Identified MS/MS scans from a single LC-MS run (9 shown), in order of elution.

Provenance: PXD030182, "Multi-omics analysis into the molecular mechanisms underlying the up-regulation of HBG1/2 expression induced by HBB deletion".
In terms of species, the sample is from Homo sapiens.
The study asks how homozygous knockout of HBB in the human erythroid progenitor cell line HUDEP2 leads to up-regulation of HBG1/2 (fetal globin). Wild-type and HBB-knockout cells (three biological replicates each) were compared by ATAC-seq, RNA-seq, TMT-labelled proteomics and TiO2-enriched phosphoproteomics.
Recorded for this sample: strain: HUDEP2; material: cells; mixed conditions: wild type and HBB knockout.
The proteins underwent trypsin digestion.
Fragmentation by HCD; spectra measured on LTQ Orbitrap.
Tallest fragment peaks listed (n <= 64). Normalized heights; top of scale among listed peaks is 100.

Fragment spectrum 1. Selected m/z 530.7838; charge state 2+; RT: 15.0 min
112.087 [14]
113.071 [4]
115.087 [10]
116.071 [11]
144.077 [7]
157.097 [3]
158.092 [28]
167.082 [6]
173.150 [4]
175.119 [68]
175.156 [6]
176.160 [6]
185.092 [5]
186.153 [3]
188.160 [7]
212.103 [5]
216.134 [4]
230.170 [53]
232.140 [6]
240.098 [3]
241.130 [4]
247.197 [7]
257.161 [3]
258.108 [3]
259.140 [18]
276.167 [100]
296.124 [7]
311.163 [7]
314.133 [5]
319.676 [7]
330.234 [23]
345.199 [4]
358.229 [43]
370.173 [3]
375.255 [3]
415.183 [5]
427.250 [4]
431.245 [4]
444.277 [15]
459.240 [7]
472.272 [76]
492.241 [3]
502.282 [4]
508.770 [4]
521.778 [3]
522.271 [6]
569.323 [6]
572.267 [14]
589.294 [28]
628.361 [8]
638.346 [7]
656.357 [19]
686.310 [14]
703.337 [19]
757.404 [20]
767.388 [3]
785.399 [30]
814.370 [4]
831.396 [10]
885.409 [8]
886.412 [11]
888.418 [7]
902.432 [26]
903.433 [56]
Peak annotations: 175.12 y1, 276.17 y2, 492.24 y4, 589.29 y5, 703.34 y6, 358.23 b1, 472.27 b2, 569.32 b3, 656.36 b4, 785.40 b5, 158.09 y1-NH3, 259.14 y2-NH3, 572.27 y5-NH3, 686.31 y6-NH3, 638.35 b4-H2O, 767.39 b5-H2O, 330.23 a1, 444.28 a2, 628.36 a4, 757.40 a5, 521.78 precursor-H2O^2, 522.27 precursor-NH3^2, 157.10 internal-PS-CO, 167.08 internal-PS-H2O, 185.09 internal-PS, 212.10 internal-NP, 296.12 internal-PSE-H2O, 314.13 internal-PSE, 415.18 internal-PSET, 112.09 imm(R-NH3), 230.17 cleaved tag
Peptide call: (+229.16)-QNPSETR (99%)

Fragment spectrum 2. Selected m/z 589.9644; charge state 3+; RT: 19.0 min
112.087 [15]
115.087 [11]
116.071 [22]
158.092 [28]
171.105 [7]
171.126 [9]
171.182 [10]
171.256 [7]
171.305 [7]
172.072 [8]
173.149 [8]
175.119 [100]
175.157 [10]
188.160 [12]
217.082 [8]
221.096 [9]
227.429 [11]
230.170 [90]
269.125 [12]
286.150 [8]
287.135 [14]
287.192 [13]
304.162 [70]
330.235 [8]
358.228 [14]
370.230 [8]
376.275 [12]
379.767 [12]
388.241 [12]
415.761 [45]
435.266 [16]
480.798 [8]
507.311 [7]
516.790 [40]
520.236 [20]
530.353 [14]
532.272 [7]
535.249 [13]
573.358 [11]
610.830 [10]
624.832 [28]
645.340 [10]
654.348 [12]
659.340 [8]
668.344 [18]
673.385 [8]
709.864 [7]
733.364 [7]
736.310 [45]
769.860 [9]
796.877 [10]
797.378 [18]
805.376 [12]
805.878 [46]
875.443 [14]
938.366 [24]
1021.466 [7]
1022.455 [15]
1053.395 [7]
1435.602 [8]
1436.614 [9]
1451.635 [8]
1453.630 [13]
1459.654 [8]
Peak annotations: 175.12 y1, 304.16 y2, 520.24 y4, 736.31 y6, 938.37 y8, 1053.40 y9, 358.23 b1, 415.76 b3^2, 516.79 b5^2, 624.83 b7^2, 668.34 b8^2, 158.09 y1-NH3, 286.15 y2-H2O, 287.14 y2-NH3, 659.34 b8-H2O^2, 330.24 a1, 217.08 internal-SE, 112.09 imm(R-NH3), 230.17 cleaved tag
Peptide call: (+229.16)-QK(+229.16)DSDSESEER (99%)

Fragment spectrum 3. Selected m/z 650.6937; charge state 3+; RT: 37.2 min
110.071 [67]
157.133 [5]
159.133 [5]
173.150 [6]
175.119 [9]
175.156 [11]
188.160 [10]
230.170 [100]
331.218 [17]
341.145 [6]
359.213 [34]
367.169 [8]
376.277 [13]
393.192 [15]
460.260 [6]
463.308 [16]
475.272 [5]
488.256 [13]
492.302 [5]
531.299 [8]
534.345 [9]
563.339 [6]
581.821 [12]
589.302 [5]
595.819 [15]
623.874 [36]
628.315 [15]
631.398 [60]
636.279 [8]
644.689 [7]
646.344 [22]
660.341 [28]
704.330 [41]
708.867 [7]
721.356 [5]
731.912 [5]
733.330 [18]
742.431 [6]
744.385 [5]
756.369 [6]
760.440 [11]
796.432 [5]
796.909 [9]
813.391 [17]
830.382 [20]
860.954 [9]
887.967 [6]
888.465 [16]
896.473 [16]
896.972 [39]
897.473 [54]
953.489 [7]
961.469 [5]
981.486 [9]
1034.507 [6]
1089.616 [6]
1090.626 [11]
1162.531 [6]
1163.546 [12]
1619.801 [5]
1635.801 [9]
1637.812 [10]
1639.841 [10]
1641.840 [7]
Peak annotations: 376.28 y1, 463.31 y2, 534.35 y3, 631.40 y4, 760.44 y5, 623.87 y7^2, 731.91 y9^2, 796.43 y10^2, 359.21 b1, 488.26 b2, 589.30 b3, 704.33 b4, 531.30 b5^2, 595.82 b6^2, 660.34 b7^2, 708.87 b8^2, 744.39 b9^2, 742.43 y5-H2O, 331.22 a1, 460.26 a2, 644.69 precursor-H2O^3, 230.17 cleaved tag
Peptide call: (+229.16)-EETDK(+229.16)EEPASK(+229.16) (99%)

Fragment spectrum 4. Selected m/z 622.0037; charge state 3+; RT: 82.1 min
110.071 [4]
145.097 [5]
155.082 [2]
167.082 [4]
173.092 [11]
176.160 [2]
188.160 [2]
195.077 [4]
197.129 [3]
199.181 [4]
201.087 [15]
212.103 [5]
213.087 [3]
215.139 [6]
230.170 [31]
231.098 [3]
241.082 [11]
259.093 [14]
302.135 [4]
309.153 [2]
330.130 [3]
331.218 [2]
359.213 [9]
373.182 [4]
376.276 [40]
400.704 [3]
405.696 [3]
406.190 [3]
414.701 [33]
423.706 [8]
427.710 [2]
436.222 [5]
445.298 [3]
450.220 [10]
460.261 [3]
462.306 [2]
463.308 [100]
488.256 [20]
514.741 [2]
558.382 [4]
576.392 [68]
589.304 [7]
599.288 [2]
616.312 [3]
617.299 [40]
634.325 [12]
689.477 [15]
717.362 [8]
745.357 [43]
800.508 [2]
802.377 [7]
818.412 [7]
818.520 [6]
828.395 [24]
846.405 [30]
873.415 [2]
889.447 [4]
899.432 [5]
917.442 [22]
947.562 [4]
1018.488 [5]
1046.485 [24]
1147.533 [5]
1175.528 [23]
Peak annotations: 376.28 y1, 463.31 y2, 576.39 y3, 689.48 y4, 818.52 y5, 947.56 y6, 359.21 b1, 488.26 b2, 617.30 b3, 745.36 b4, 846.41 b5, 917.44 b6, 1046.49 b7, 1175.53 b8, 445.30 y2-H2O, 558.38 y3-H2O, 800.51 y5-H2O, 599.29 b3-H2O, 828.40 b5-H2O, 899.43 b6-H2O, 331.22 a1, 460.26 a2, 589.30 a3, 717.36 a4, 818.41 a5, 889.45 a6, 1018.49 a7, 1147.53 a8, 145.10 internal-TA-CO, 155.08 internal-TA-H2O, 173.09 internal-TA, 201.09 internal-AE, 231.10 internal-EE-CO, 241.08 internal-EE-H2O, 259.09 internal-EE, 302.14 internal-TAE, 330.13 internal-AEE, 230.17 cleaved tag
Peptide call: (+229.16)-EEEQTAEEILSK(+229.16) (99%)

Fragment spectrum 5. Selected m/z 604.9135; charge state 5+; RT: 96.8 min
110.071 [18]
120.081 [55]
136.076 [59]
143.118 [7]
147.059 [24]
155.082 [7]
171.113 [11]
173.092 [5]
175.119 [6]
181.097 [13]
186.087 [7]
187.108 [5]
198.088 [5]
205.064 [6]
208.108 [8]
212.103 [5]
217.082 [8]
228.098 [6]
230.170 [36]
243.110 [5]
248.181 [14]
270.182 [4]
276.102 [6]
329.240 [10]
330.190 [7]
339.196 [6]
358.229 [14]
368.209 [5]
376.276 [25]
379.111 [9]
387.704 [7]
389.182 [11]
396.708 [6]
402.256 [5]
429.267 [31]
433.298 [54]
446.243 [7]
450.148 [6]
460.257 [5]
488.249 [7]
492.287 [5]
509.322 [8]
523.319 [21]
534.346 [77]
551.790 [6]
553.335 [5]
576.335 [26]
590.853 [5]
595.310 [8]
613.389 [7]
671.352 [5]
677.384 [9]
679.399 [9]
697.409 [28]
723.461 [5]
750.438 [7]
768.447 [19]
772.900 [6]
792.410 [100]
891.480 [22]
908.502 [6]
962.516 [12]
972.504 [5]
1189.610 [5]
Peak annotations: 376.28 y1, 433.30 y2, 534.35 y3, 697.41 y4, 768.45 y5, 972.50 y7, 358.23 b1, 429.27 b2, 576.34 b3, 677.38 b4, 792.41 b5, 891.48 b6, 962.52 b7, 679.40 y4-H2O, 750.44 y5-H2O, 908.50 y7-CH4SO, 1189.61 b10-H2O, 143.12 internal-VA-CO, 155.08 internal-AT-H2O, 171.11 internal-VA, 173.09 internal-AT, 186.09 internal-GQ, 205.06 internal-GM[+15.9949], 217.08 internal-TD, 243.11 internal-GQG, 276.10 internal-GM[+15.9949]A, 379.11 internal-C[+71.0371]GM[+15.9949], 450.15 internal-AC[+71.0371]GM[+15.9949], 120.08 imm(F), 136.08 imm(Y), 230.17 cleaved tag
Peptide call: [+229.1629]-QAFTDVATGSLGQGLGAAC[+71.0371]GM[+15.9949]AYTGK[+229.1629] (90%)

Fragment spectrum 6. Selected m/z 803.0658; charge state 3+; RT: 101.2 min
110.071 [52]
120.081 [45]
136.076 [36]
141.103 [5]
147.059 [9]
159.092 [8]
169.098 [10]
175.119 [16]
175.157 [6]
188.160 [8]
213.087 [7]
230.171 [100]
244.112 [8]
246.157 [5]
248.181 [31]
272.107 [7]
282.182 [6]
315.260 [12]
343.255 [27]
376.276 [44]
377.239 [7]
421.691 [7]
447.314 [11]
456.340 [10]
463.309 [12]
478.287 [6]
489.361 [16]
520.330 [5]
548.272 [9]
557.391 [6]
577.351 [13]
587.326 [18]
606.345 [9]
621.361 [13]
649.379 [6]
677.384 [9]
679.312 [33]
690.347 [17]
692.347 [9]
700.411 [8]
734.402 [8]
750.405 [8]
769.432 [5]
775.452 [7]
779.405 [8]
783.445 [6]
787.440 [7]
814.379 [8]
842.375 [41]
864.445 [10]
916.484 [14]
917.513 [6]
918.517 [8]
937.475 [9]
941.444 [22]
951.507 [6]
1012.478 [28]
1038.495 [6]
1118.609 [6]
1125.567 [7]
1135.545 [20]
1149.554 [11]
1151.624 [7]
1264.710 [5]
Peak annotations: 376.28 y1, 447.31 y2, 621.36 y3, 750.41 y4, 864.45 y5, 1038.50 y6, 1135.55 y7, 548.27 b3, 679.31 b4, 842.38 b5, 941.44 b6, 1012.48 b7, 1125.57 b8, 814.38 a5, 120.08 imm(F), 136.08 imm(Y), 230.17 cleaved tag
Peptide call: [+229.1629]-GC[+71.0371]SMYVALFPC[+71.0371]NEC[+71.0371]AK[+229.1629] (90%)

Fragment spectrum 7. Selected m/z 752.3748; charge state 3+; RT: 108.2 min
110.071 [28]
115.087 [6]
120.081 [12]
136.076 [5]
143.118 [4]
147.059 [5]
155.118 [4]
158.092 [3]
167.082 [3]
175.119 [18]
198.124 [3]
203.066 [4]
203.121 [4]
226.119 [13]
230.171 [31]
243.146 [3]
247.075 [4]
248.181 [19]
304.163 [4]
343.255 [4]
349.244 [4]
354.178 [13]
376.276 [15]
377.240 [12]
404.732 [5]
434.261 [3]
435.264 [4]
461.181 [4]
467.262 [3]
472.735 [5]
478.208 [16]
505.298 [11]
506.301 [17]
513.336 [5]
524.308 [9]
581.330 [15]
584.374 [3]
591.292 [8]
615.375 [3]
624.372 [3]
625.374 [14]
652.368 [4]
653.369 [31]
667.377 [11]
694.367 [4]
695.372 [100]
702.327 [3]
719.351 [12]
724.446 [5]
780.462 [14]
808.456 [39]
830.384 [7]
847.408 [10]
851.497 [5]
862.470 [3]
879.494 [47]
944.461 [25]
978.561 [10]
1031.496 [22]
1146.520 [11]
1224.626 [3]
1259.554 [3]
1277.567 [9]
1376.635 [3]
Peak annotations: 175.12 y1, 304.16 y2, 478.21 y3, 591.29 y4, 719.35 y5, 847.41 y6, 944.46 y7, 472.74 y7^2, 1031.50 y8, 1146.52 y9, 1277.57 y10, 1376.64 y11, 377.24 b1, 524.31 b2, 581.33 b3, 695.37 b4, 808.46 b5, 879.49 b6, 978.56 b7, 1224.63 b9, 158.09 y1-NH3, 461.18 y3-NH3, 702.33 y5-NH3, 830.38 y6-NH3, 1259.55 y10-H2O, 506.30 b2-H2O, 862.47 b6-NH3, 349.24 a1, 667.38 a4, 780.46 a5, 851.50 a6, 198.12 internal-PQ-CO, 203.07 internal-DS, 226.12 internal-PQ, 247.08 internal-MD, 354.18 internal-PQQ, 467.26 internal-PQQI, 120.08 imm(F), 230.17 cleaved tag
Peptide call: [+229.1629]-FFGNLAVMDSPQQIC[+71.0371]ER (90%)

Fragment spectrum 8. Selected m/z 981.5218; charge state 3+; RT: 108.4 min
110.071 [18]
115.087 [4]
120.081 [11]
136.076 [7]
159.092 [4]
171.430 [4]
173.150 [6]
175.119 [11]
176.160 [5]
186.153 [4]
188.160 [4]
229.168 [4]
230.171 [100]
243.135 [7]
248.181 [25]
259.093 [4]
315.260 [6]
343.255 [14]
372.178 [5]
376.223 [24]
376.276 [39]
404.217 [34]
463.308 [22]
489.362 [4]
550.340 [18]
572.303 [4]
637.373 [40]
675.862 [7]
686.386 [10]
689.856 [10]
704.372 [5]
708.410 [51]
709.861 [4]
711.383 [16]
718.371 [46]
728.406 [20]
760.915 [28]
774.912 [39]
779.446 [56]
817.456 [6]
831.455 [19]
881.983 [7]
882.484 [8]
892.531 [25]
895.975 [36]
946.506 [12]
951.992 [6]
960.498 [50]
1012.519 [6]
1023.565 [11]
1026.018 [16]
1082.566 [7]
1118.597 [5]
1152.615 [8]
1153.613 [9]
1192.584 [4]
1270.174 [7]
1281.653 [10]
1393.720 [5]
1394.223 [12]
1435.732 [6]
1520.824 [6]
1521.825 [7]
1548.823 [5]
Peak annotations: 376.28 y1, 463.31 y2, 550.34 y3, 637.37 y4, 708.41 y5, 779.45 y6, 892.53 y7, 1023.57 y8, 1152.62 y9, 1281.65 y10, 1270.17 y23^2, 404.22 b1, 572.30 b3, 728.41 b4, 689.86 b11^2, 1435.73 b12, 718.37 b12^2, 1548.82 b13, 774.91 b13^2, 831.46 b14^2, 895.98 b15^2, 960.50 b16^2, 1026.02 b17^2, 1082.57 b18^2, 711.38 b4-NH3, 709.86 b12-NH3^2, 951.99 b16-NH3^2, 376.22 a1, 1520.82 a13, 243.14 internal-LE, 259.09 internal-EE, 372.18 internal-LEE, 230.17 cleaved tag, 1153.61 y9+i, 1521.83 a13+i
Peptide call: [+229.1629]-C[+71.0371]PARPPPSGSQGLLEEMLAASSSK[+229.1629] (90%)

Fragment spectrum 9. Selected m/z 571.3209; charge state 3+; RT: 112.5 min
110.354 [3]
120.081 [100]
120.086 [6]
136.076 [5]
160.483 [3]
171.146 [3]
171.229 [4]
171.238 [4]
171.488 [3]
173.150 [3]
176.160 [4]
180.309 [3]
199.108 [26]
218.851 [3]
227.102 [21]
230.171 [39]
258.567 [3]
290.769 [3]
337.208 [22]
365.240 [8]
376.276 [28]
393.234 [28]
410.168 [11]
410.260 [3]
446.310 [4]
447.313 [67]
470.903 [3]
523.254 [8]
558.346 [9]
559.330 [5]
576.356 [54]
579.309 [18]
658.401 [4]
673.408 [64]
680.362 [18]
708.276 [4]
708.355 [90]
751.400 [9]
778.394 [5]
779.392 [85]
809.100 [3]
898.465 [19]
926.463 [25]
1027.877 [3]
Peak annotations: 376.28 y1, 447.31 y2, 576.36 y3, 673.41 y4, 337.21 y4^2, 393.23 b1, 579.31 b2, 708.36 b3, 779.39 b4, 926.46 b5, 558.35 y3-H2O, 559.33 y3-NH3, 365.24 a1, 680.36 a3, 751.40 a4, 898.47 a5, 199.11 internal-PE-CO, 227.10 internal-PE, 120.08 imm(F), 136.08 imm(Y), 230.17 cleaved tag
Peptide call: (+229.16)-YWEAFLPEAK(+229.16) (99%)